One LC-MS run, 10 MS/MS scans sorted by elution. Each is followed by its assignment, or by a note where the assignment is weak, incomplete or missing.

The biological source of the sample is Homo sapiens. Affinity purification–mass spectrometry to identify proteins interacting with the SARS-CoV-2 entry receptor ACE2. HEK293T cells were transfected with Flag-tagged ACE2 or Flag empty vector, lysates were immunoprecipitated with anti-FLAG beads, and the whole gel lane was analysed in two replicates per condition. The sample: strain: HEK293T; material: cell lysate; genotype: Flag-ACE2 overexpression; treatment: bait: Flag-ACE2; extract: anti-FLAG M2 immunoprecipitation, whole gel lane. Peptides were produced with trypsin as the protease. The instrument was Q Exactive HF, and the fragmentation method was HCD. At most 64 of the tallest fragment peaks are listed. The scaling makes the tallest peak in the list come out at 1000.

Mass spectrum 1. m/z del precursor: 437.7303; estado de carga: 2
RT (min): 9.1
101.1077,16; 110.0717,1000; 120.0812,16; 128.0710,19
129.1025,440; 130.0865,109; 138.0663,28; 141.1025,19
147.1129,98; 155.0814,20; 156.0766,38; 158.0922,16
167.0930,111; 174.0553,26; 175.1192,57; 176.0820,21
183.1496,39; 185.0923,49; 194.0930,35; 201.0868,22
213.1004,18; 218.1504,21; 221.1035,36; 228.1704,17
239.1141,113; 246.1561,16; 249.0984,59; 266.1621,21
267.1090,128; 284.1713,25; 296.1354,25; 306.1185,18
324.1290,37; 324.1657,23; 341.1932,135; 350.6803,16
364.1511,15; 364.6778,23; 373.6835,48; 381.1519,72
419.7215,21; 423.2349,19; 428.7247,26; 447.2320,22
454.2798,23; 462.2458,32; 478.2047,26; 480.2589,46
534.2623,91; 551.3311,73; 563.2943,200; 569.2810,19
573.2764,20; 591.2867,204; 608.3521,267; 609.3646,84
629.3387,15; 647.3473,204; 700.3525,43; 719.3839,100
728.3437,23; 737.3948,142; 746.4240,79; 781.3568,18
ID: HEGPLH(cam)K
Confidence: 0.65
Not ruled out: another sequence or form (confidence 0.35)
Peaks accounted for:
- y1 +K, 147.11
- y2 +H(cam), 341.19
- y3 +L, 454.28
- y4 +P, 551.33
- y5 +G, 608.35
- y6 +E, 737.39
- b2 +HE, 267.11
- b3 +G, 324.13
- b5 +PL, 534.26
- b6 +H(cam), 728.34
- b6++, 364.68
- y1-H2O, 129.10
- y1-NH3, 130.09
- y2-NH3, 324.17
- y6-H2O, 719.38
- b2-H2O, 249.10
- b3-H2O, 306.12
- a2, 239.11
- a3, 296.14
- a6, 700.35
- precursor-H2O++, 428.72
- internal GP, 155.08
- internal GPLH(cam), 462.25
- K immonium, 101.11
- H immonium, 110.07

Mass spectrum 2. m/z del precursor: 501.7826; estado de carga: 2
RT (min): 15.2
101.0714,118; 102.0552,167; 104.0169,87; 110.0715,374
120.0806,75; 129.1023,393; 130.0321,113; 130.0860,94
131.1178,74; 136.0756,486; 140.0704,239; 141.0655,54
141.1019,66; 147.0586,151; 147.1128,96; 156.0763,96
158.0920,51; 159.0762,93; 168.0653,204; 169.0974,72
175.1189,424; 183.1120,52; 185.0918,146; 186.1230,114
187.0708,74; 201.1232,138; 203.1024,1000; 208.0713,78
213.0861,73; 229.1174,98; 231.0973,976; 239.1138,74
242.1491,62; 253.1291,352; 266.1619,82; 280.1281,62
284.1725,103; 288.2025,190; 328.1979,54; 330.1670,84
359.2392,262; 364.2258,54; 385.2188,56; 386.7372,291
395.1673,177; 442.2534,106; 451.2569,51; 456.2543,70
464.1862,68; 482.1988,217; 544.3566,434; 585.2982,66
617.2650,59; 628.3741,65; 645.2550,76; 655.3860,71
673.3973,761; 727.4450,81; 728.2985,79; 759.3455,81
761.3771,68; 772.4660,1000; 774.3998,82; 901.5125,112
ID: TEVEK(cam)AIR
Confidence: 0.75
Not ruled out: another sequence or form (confidence 0.25)
Peaks accounted for:
- y1 +R, 175.12
- y2 +I, 288.20
- y3 +A, 359.24
- y4 +K(cam), 544.36
- y5 +E, 673.40
- y6 +V, 772.47
- y6++, 386.74
- y7 +E, 901.51
- y7++, 451.26
- b2 +TE, 231.10
- b3 +V, 330.17
- y1-NH3, 158.09
- y5-H2O, 655.39
- y5-H2O++, 328.20
- y7-H2O++, 442.25
- b2-H2O, 213.09
- a2, 203.10
- internal EV-CO, 201.12
- internal EV, 229.12
- E immonium, 102.06

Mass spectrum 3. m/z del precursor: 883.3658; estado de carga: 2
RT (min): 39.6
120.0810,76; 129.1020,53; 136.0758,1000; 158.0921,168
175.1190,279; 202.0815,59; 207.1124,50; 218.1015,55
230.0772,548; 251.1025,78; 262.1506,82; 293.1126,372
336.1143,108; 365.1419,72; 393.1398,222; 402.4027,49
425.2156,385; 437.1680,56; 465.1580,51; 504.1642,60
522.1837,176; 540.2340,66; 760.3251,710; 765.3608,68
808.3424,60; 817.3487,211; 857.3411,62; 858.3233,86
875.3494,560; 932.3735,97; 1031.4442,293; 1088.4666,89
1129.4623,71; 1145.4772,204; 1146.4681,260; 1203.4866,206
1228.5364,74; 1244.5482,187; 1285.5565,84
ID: (cam)-GDYEVNGVDGYDYSR
Confidence: 0.65
Not ruled out: GD(cam)YEVNGVDGYDYSR (confidence 0.10); another sequence or form (confidence 0.25)
Positional isomers that this scan does not fully resolve.
Peaks accounted for (first sequence):
- y1 +R, 175.12
- y2 +S, 262.15
- y3 +Y, 425.22
- y4 +D, 540.23
- y6 +GY, 760.33
- y7 +D, 875.35
- y9 +GV, 1031.44
- y10 +N, 1145.48
- y11 +V, 1244.55
- b2 +(cam)-GD, 230.08
- b3 +Y, 393.14
- b4 +E, 522.18
- y1-NH3, 158.09
- y7-H2O, 857.34
- y7-NH3, 858.32
- y14-H2O++, 817.35
- b4-H2O, 504.16
- a2, 202.08
- a3, 365.14
- internal YS, 251.10
- internal YE, 293.11
- Y immonium, 136.08

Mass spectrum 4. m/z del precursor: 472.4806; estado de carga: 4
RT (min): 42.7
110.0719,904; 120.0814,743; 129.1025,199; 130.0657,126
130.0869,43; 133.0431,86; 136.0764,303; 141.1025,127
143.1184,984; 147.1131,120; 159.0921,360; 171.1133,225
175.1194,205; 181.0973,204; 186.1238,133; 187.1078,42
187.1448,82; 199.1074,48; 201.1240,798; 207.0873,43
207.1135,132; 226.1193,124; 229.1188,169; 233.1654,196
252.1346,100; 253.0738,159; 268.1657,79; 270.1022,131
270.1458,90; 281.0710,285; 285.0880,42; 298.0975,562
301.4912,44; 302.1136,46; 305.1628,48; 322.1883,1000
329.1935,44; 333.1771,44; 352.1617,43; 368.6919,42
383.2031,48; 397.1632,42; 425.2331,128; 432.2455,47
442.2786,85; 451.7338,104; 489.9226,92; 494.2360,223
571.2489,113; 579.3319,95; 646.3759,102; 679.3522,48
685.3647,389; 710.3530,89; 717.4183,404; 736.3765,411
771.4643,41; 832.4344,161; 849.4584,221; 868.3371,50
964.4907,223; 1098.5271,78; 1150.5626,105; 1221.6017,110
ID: AVC(cam)HPTAWDLGK(cam)GDFR
Confidence: 0.70
Not ruled out: AVC(cam)HPTAWDLGKGD(cam)FR (confidence 0.05); another sequence or form (confidence 0.25)
Positional isomers that this scan does not fully resolve.
Peaks accounted for (first sequence):
- y1 +R, 175.12
- y2 +F, 322.19
- y4 +GD, 494.24
- y5 +K(cam), 679.35
- y6 +G, 736.38
- y6++, 368.69
- y7 +L, 849.46
- y7++, 425.23
- y8 +D, 964.49
- y9 +W, 1150.56
- y10 +A, 1221.60
- y12++ +PT, 710.35
- b2 +AV, 171.11
- y2-NH3, 305.16
- y7-NH3, 832.43
- a2, 143.12
- internal PT-H2O, 181.10
- internal PT, 199.11
- internal DL-CO, 201.12
- internal DL, 229.12
- internal PTA-H2O, 252.13
- internal C(cam)H-CO, 270.10
- internal PTA, 270.15
- internal C(cam)H, 298.10
- internal WD, 302.11
- internal VC(cam)H, 397.16
- internal PTAWD, 571.25
- H immonium, 110.07
- F immonium, 120.08
- C(cam) immonium, 133.04
- W immonium, 159.09

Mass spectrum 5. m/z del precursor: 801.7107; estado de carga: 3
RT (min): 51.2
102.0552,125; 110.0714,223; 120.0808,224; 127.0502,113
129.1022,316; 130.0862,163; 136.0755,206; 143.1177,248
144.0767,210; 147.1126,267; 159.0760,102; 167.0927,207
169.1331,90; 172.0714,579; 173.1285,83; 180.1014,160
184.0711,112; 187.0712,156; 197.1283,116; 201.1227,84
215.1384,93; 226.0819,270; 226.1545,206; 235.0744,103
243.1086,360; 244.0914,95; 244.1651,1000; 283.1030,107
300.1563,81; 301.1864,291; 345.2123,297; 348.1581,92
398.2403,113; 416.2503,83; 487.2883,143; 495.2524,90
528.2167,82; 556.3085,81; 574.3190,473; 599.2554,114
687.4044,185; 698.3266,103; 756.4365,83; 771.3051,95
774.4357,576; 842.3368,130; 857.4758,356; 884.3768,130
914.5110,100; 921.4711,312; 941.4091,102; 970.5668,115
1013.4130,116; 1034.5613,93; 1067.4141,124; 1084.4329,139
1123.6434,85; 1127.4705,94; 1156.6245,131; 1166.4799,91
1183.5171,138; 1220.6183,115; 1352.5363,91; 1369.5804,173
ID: NGANEGFH(cam)EAVGEIM(ox)SLSAATPK
Confidence: 0.45
Not ruled out: NGANE(cam)GFHEAVGEIM(ox)SLSAATPK (confidence 0.20); NGANEGFHE(cam)AVGEIM(ox)SLSAATPK (confidence 0.05); another sequence or form (confidence 0.30)
Positional isomers that this scan does not fully resolve.
Peaks accounted for (first sequence):
- y1 +K, 147.11
- y2 +P, 244.17
- y3 +T, 345.21
- y4 +A, 416.25
- y5 +A, 487.29
- y6 +S, 574.32
- y7 +L, 687.40
- y8 +S, 774.44
- y9 +M(ox), 921.47
- y10 +I, 1034.56
- y12 +GE, 1220.62
- b2 +NG, 172.07
- b3 +A, 243.11
- b9, 1013.41
- b10 +A, 1084.43
- b11 +V, 1183.52
- b13 +GE, 1369.58
- y1-H2O, 129.10
- y1-NH3, 130.09
- y2-H2O, 226.15
- y4-H2O, 398.24
- y6-H2O, 556.31
- y9-CH4SO, 857.48
- y12-CH4SO, 1156.62
- b3-NH3, 226.08
- b10-NH3, 1067.41
- b11-NH3, 1166.48
- b13-NH3, 1352.54
- a2, 144.08
- internal SA, 159.08
- internal SL-CO, 173.13
- internal EG, 187.07
- internal SL, 201.12
- internal M(ox)S, 235.07
- internal NE, 244.09
- internal EAV, 300.16
- internal IM(ox)S, 348.16
- internal EGFH(cam), 528.22
- E immonium, 102.06
- H immonium, 110.07
- F immonium, 120.08

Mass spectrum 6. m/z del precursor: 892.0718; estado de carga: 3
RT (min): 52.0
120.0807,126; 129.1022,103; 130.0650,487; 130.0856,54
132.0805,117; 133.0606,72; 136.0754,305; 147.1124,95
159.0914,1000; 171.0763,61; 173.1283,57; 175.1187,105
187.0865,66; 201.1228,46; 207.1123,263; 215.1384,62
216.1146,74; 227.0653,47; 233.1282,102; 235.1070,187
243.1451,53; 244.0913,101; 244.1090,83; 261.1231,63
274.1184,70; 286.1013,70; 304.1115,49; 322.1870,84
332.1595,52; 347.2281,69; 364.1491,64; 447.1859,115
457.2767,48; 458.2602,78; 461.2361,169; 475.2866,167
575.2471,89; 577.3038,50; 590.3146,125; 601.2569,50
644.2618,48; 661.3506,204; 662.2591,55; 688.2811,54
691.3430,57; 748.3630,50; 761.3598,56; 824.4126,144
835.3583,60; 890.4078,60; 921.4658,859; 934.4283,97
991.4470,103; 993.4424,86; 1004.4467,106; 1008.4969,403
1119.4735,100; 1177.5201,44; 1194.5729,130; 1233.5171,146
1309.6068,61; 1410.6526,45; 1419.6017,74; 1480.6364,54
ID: DQNKN(deam)SFVGWSTDWSPYADQSIK
Confidence: 0.55
Not ruled out: DQN(deam)KNSFVGWSTDWSPYADQSIK (confidence 0.45)
Positional isomers that this scan does not fully resolve.
Protein match: Angiotensin-converting enzyme 2 (ACE2, Q9BYF1)
Peaks accounted for (first sequence):
- y1 +K, 147.11
- y3 +SI, 347.23
- y4 +Q, 475.29
- y5 +D, 590.31
- y6 +A, 661.35
- y7 +Y, 824.41
- y8 +P, 921.47
- y8++, 461.24
- y9 +S, 1008.50
- y10 +W, 1194.57
- y11 +D, 1309.61
- y12 +T, 1410.65
- b2 +DQ, 244.09
- b5 +NKN(deam), 601.26
- b7 +SF, 835.36
- b8 +V, 934.43
- b9 +G, 991.45
- b10 +W, 1177.52
- b13 +STD, 1480.64
- y1-H2O, 129.10
- y1-NH3, 130.09
- y4-H2O, 457.28
- y4-NH3, 458.26
- b2-NH3, 227.07
- b4-NH3++, 235.11
- internal SI-CO, 173.13
- internal SI, 201.12
- internal GW-CO, 216.11
- internal PY-CO, 233.13
- internal NK, 243.15
- internal GW, 244.11
- internal PY, 261.12
- internal WS, 274.12
- internal STD-H2O, 286.10
- internal STD, 304.11
- internal PYA, 332.16
- internal PYAD, 447.19
- internal PYADQ, 575.25
- F immonium, 120.08
- Y immonium, 136.08
- W immonium, 159.09

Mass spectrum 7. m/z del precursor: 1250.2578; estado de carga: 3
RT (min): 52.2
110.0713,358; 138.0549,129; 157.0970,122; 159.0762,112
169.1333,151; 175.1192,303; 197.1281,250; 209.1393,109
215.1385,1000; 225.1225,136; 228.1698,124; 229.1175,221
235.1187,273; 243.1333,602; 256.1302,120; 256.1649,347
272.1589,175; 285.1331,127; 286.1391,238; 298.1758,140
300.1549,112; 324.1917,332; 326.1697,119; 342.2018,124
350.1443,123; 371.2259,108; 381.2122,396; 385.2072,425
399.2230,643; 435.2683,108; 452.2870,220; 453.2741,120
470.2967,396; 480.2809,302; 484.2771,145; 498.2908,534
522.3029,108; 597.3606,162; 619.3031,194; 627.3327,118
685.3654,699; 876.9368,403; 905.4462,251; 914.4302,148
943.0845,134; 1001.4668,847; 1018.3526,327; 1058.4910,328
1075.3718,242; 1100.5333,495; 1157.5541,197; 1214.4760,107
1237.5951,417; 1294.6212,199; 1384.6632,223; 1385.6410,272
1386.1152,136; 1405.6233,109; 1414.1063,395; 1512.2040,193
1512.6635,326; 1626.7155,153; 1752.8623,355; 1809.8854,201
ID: EIVGVVEPVPH(cam)DETYC(cam)DPASLFHVSNDYSFIR
Confidence: 0.35
Not ruled out: EIVGVVEPVPHDE(cam)TYC(cam)DPASLFHVSNDYSFIR (confidence 0.15); EIVGVVEPVPHD(cam)ETYC(cam)DPASLFHVSNDYSFIR (confidence 0.10); EIVGVVEPVPHDETYC(cam)D(cam)PASLFHVSNDYSFIR (confidence 0.10); another sequence or form (confidence 0.30)
Positional isomers that this scan does not fully resolve.
Peaks accounted for (first sequence):
- y1 +R, 175.12
- y3 +FI, 435.27
- y4 +S, 522.30
- y5 +Y, 685.37
- y7 +ND, 914.43
- y8 +S, 1001.47
- y9 +V, 1100.53
- y10 +H, 1237.60
- y10++, 619.30
- y11 +F, 1384.66
- y15, 1752.86
- y15++, 876.94
- b2 +EI, 243.13
- b3 +V, 342.20
- b4 +G, 399.22
- b5 +V, 498.29
- b6 +V, 597.36
- b2-H2O, 225.12
- b3-H2O, 324.19
- b4-H2O, 381.21
- b5-H2O, 480.28
- a2, 215.14
- a4, 371.23
- a5, 470.30
- internal VG, 157.10
- internal AS, 159.08
- internal PV-CO, 169.13
- internal PV, 197.13
- internal VE, 229.12
- internal PAS, 256.13
- internal VGV, 256.16
- internal ASL, 272.16
- internal FH, 285.13
- internal VEP, 326.17
- internal GVVE, 385.21
- H immonium, 110.07

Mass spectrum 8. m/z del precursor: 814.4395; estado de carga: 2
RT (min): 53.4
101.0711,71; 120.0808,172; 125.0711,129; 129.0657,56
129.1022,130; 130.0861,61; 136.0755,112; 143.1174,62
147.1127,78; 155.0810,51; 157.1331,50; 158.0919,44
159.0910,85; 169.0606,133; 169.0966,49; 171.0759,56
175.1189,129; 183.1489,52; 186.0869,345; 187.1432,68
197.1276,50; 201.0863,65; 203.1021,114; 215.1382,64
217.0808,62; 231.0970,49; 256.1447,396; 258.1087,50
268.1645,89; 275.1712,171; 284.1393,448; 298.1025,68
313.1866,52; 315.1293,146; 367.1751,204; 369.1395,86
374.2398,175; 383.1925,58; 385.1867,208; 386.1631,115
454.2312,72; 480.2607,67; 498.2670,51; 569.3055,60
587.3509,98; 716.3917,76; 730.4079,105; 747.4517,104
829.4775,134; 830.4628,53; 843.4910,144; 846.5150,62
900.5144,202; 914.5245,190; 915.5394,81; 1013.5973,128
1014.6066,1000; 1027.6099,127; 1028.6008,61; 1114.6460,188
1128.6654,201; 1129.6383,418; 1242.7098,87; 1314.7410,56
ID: SEPWTLALE(me)NVVGAK
Confidence: 0.55
Not ruled out: SE(me)PWTLALENVVGAK (confidence 0.20); another sequence or form (confidence 0.25)
Positional isomers that this scan does not fully resolve.
Peaks accounted for (first sequence):
- y1 +K, 147.11
- y3 +GA, 275.17
- y4 +V, 374.24
- y6 +NV, 587.35
- y7 +E(me), 730.41
- y8 +L, 843.49
- y9 +A, 914.52
- y10 +L, 1027.61
- y11 +T, 1128.67
- y12 +W, 1314.74
- b2 +SE, 217.08
- y1-H2O, 129.10
- y1-NH3, 130.09
- W immonium, 159.09

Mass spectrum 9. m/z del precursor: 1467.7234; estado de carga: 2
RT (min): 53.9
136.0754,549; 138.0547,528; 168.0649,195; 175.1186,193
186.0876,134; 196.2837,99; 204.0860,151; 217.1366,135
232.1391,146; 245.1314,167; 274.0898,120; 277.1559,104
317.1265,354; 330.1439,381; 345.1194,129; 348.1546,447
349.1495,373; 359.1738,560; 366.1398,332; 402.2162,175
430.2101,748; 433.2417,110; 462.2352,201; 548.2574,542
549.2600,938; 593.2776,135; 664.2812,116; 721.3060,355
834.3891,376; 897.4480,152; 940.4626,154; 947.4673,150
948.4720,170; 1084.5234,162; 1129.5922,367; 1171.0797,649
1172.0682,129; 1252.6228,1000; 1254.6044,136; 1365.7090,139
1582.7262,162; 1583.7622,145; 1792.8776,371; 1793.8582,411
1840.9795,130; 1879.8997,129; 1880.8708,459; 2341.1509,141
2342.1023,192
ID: LMNAYPSYISPIGC(cam)LPAHLLGDMWGR selected as M+2
Confidence: 0.99
Not ruled out: -
Modifications: carbamidomethylation on C14; Bond coverage: 16 of 25; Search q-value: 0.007; Protein match: Angiotensin-converting enzyme 2 (ACE2, Q9BYF1)
Peaks accounted for:
- y1 +R, 175.12
- y2 +G, 232.14
- y4 +MW, 549.26
- y5 +D, 664.28
- y6 +G, 721.31
- y7 +L, 834.39
- y8 +L, 947.47
- y9 +H, 1084.52
- y11 +PA, 1252.62
- y12 +L, 1365.71
- y16, 1792.88
- y17 +S, 1879.90
- y17++, 940.46
- b2 +LM, 245.13
- b3 +N, 359.17
- b4 +A, 430.21
- b5 +Y, 593.28
- a2, 217.14
- a4, 402.22
- internal NA, 186.09
- internal YI, 277.16
- internal MNA, 317.13
- internal YPS-H2O, 330.14
- internal YPS, 348.15
- internal NAY, 349.15
- Y immonium, 136.08
- y8 isotope, 948.47

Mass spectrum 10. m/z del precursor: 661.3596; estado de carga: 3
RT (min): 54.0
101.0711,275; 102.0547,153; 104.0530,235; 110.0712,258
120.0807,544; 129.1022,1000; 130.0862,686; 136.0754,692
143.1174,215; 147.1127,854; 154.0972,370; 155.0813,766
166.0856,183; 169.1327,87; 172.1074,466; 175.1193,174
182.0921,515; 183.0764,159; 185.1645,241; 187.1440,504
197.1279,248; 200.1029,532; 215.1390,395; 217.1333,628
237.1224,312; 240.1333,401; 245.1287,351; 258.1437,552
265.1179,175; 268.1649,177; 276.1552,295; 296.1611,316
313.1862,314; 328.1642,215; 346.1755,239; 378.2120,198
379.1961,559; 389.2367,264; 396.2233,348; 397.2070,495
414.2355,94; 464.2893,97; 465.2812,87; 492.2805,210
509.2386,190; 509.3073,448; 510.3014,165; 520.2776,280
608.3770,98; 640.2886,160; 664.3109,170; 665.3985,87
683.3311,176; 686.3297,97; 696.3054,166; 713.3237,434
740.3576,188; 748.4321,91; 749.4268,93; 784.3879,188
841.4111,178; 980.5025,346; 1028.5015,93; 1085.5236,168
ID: QALTIVGTLPFTYM(cam)LEK
Confidence: 0.40
Not ruled out: another sequence or form (confidence 0.60)
Peaks accounted for:
- y1 +K, 147.11
- y2 +E, 276.16
- y3 +L, 389.24
- y5 +YM(cam), 740.36
- y6 +T, 841.41
- y8 +PF, 1085.52
- b2 +QA, 200.10
- b3 +L, 313.19
- b4 +T, 414.24
- y1-H2O, 129.10
- y1-NH3, 130.09
- y2-H2O, 258.14
- b2-H2O, 182.09
- b2-NH3, 183.08
- b3-NH3, 296.16
- b4-H2O, 396.22
- b4-NH3, 397.21
- b5-H2O, 509.31
- b6-H2O, 608.38
- b7-H2O, 665.40
- a1, 101.07
- a2, 172.11
- internal LT-CO, 187.14
- internal LT-H2O, 197.13
- internal LT, 215.14
- internal PF-CO, 217.13
- internal TY-CO, 237.12
- internal PF, 245.13
- internal TY, 265.12
- internal PFT-H2O, 328.16
- internal PFT, 346.18
- internal PFTY, 509.24
- E immonium, 102.05
- M immonium, 104.05
- F immonium, 120.08
- Y immonium, 136.08